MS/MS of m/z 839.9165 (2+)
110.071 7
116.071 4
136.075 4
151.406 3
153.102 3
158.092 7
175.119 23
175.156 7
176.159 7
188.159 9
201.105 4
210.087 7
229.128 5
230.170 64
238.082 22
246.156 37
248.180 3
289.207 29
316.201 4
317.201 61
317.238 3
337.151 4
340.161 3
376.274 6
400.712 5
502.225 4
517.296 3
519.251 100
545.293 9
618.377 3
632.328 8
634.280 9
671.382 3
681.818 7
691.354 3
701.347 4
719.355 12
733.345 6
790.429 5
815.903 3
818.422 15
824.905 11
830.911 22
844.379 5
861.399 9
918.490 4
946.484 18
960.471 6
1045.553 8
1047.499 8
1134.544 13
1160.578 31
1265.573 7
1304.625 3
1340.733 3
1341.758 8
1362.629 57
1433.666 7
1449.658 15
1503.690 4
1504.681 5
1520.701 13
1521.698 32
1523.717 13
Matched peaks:
| m/z | ion |
|---|---|
| 158.092 | y1-NH3 |
| 175.119 | y1 |
| 229.128 | y2-NH3 |
| 230.170 | tag ion |
| 246.156 | y2 |
| 289.207 | a1 |
| 317.201 | b1 |
| 502.225 | y5-NH3 |
| 517.296 | a3 |
| 519.251 | y5 |
| 545.293 | b3 |
| 632.328 | b4 |
| 634.280 | y6 |
| 681.818 | y13++ |
| 701.347 | b5-H2O |
| 719.355 | b5 |
| 733.345 | y7 |
| 790.429 | a6 |
| 818.422 | b6 |
| 830.911 | p-H2O++ |
| 844.379 | y8-NH3 |
| 861.399 | y8 |
| 918.490 | a7 |
| 946.484 | b7 |
| 960.471 | y9 |
| 1045.553 | b8 |
| 1047.499 | y10 |
| 1134.544 | y11 |
| 1160.578 | b9 |
| 1265.573 | y12 |
| 1304.625 | b11 |
| 1362.629 | y13 |
| 1433.666 | b12 |
ID: [TMT6plex]-SPMSSVQVDGSEAR
Probability: 99%
Modifications: a TMT 6/10/11-plex tag on the N-terminus; Molecular formula: C65[13C]4H116N19[15N]O26S; Monoisotopic mass: 1677.8195 Da; Matched intensity: 74%; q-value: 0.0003; Source protein: Germinal-center associated nuclear protein (MCM3AP, A0A8V0YEE2); Species: Gallus gallus

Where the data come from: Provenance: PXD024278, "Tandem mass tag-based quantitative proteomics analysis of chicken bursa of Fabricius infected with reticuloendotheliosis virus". Taxonomy: Gallus gallus. Conditions of this sample: strain: specific-pathogen-free chicken; material: bursa of Fabricius; fraction: 5. The protein sample was treated with trypsin for digestion. The mass spectrometer used was Q Exactive Plus, with HCD as the fragmentation method.